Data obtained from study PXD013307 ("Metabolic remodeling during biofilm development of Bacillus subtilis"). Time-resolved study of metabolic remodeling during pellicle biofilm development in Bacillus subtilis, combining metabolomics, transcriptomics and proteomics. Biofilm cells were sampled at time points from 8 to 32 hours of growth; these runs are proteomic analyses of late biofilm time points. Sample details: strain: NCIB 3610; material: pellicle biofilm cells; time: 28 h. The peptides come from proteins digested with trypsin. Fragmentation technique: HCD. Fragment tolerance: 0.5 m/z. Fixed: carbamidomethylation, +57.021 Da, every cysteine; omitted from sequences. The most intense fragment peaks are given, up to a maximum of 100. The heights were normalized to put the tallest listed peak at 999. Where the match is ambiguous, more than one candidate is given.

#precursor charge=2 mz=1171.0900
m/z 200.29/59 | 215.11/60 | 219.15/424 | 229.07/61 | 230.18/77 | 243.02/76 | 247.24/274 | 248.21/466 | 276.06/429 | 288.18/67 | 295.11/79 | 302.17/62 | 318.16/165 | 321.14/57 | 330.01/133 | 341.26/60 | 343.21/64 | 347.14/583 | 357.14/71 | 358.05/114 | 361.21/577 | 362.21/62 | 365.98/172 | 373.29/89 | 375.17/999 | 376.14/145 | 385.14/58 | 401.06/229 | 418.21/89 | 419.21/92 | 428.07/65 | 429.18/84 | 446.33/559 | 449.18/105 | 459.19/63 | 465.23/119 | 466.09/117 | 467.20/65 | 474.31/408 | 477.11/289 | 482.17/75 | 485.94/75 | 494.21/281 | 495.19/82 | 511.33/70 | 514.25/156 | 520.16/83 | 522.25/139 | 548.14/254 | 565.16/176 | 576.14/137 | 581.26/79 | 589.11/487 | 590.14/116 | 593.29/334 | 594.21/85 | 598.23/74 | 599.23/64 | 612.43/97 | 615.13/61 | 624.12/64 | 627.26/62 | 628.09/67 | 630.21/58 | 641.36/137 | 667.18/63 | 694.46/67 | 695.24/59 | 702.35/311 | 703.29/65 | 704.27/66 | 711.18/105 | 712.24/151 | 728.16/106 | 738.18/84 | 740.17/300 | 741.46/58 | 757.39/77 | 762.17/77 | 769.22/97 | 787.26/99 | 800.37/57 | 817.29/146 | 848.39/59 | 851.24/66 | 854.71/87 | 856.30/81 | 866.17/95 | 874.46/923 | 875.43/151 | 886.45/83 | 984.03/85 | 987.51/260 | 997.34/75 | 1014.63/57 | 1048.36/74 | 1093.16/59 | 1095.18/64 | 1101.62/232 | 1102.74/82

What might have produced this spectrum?
#1 VFQAFFQEDQNIGDIDILTK (prob. 99%)

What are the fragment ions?
219.15 a(2), 229.07 b(2)-H2O, 247.24 b(2), 248.21 y(2), 343.21 y(3)-H2O, 347.14 a(3), 357.14 b(3)-H2O, 358.05 b(3)-NH3, 361.21 y(3), 362.21 y(3) M+1, 375.17 b(3), 376.14 b(3) M+1, 418.21 a(4), 429.18 b(4)-NH3, 446.33 b(4), 474.31 y(4), 593.29 b(5), 594.21 b(5) M+1, 702.35 y(6), 703.29 y(6) M+1, 740.17 b(6), 800.37 y(7)-NH3, 817.29 y(7), 874.46 y(8), 875.43 y(8) M+1, 984.03 y(17)++, 987.51 y(9), 1101.62 y(10), 1102.74 y(10) M+1